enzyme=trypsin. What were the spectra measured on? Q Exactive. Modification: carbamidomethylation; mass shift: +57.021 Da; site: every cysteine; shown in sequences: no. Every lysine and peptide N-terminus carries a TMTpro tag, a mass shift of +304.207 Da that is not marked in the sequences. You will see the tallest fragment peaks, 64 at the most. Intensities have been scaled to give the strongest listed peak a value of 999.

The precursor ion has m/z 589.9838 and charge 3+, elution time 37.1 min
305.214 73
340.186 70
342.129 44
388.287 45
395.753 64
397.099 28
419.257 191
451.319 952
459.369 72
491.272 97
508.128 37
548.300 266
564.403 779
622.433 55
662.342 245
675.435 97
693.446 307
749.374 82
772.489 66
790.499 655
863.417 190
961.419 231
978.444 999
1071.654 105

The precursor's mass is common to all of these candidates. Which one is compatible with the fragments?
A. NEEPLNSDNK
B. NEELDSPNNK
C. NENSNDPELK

Candidate C. Compare the matched b and y ions: 3 for A, 3 for B and 11 for C.

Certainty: very high
Assigned peaks: 305.214 [whole tag], 340.186 [internal PEL], 342.129 [internal DPE], 395.753 [y4++], 419.257 [b1], 451.319 [y1], 548.300 [b2], 564.403 [y2], 662.342 [b3], 675.435 [y3-H2O], 693.446 [y3], 749.374 [b4], 772.489 [y4-H2O], 790.499 [y4], 863.417 [b5], 961.419 [b6-NH3], 978.444 [b6]